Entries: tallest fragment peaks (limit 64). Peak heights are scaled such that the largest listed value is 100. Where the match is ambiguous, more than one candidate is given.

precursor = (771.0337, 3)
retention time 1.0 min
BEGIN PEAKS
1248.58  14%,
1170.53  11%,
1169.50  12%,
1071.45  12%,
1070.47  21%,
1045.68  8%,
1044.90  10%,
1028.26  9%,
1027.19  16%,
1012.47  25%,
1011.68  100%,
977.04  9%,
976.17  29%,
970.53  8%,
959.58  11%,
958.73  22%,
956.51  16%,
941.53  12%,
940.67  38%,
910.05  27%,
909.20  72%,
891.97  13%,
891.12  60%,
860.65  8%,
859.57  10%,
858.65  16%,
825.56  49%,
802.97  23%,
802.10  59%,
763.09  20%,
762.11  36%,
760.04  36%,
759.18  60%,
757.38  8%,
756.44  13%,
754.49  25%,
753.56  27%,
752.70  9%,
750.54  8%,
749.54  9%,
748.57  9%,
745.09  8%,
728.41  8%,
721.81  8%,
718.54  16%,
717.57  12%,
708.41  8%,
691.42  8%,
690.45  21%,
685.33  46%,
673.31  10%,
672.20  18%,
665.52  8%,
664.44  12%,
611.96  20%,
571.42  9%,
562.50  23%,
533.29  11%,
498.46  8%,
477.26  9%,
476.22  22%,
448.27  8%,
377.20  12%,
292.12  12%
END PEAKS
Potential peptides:
1) EQHVTIPAHQVN(+0.98)AEFFEEGK, 55%
2) EQHVTIPAHQ(+0.98)VNAEFFEEGK, 30%
3) EQHVTIPAHQVNAEFFEEGK picked at isotope +1, 10%
Precursor neutral mass: 2310.079 Da
Peak assignments, taking the likeliest candidate: b3-H2O at 377.20, b10++ at 571.42, y18+++ at 685.33, b6-H2O at 690.45, b6 at 708.41, y12++ at 718.54, y6 at 756.44, y14++ at 802.10, y16++ at 909.20, y8 at 956.51

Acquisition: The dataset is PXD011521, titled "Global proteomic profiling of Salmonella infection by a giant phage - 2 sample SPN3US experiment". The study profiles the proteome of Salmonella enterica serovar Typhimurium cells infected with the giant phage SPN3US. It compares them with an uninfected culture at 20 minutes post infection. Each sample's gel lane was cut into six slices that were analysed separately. Protease used: trypsin. Instrument: LTQ Orbitrap Velos. Fragment m/z values are accurate only to about 0.5.